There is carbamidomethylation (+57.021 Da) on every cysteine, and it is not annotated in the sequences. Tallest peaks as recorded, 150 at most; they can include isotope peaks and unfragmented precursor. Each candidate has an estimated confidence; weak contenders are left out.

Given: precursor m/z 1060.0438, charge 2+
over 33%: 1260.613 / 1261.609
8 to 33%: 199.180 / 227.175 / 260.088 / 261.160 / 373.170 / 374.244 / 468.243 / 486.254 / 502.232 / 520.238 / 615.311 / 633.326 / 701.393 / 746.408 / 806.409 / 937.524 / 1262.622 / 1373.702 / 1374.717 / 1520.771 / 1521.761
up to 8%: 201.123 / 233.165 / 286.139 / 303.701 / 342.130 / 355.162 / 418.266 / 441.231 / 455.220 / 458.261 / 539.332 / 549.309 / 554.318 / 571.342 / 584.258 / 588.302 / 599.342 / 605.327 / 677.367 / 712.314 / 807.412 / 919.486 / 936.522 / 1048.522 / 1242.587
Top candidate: LLSGDLFLPDEIEQMTGIK
Certainty: good
Modified residues: none; Monoisotopic mass: 2118.0919 Da; Error: -8.9 ppm; Cleavages seen: 11 of 18; Protein: Bifunctional ligase/repressor BirA (birA, A0AAX1K3C0); Position in protein: 58-76; Observed mass: 2118.073 Da
Matched peaks:
199.18  a2
201.12  int(LS)
227.18  b2
233.17  int(LF-CO)
260.09  int(SGD)
261.16  int(LF)
286.14  int(GDL)
342.13  int(PDE)
373.17  int(LSGD)
374.24  int(LFL)
418.27  y4
458.26  a5
468.24  b5-H2O
486.25  b5
502.23  int(IEQM)
549.31  y5
571.34  a6
584.26  int(PDEIE)
599.34  b6
677.37  y6
712.31  int(PDEIEQ)
746.41  b7
806.41  y7
807.41  y7 iso1
919.49  y8
1048.52  y9
1242.59  y11-H2O
1260.61  y11
1261.61  y11 iso1
1262.62  y11 iso2
1373.70  y12
1374.72  y12 iso1
1520.77  y13

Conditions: The analysed material came from Streptococcus mutans serotype C. The sample: material: cytoplasmic membrane; medium: Terleckyj defined medium; genotype: sfp deletion. Digestion enzyme: trypsin. MS instrument: Q Exactive HF.